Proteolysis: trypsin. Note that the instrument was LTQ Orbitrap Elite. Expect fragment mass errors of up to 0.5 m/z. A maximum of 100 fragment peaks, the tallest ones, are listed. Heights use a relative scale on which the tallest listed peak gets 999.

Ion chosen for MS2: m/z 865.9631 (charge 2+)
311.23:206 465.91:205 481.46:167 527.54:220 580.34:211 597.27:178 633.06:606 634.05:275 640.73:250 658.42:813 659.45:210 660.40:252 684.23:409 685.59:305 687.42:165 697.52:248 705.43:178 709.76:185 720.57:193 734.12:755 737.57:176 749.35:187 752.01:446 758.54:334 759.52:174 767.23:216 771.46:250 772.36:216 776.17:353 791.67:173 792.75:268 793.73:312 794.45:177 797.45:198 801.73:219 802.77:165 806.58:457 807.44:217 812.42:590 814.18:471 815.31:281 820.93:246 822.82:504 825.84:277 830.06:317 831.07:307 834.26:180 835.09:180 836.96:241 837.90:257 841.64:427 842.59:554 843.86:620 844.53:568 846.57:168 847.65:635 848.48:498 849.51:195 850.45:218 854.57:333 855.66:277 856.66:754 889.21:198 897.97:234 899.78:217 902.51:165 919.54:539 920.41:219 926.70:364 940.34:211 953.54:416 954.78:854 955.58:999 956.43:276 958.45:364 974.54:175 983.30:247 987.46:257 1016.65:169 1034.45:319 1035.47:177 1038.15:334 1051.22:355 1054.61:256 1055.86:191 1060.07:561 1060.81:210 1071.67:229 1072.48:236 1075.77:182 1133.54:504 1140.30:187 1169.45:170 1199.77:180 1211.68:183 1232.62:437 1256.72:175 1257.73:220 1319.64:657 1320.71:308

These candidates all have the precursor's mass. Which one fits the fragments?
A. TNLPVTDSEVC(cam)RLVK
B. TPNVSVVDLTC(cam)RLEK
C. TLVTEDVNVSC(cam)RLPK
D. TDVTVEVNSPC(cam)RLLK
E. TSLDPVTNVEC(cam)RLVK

B fits best. How many b and y ions match? 3 for A, 14 for B, 8 for C, 3 for D and 3 for E.

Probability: 99%
Interpreted peaks:
856.66  parent-H2O^2+
1319.64  y11
812.42  b8
919.54  y7
1133.54  y9
1232.62  y10
1034.45  y8
1320.71  y11 isotope
660.40  y11^2+
920.41  y7 isotope
580.34  b6-H2O
705.43  y5
794.45  b8-H2O
1035.47  y8 isotope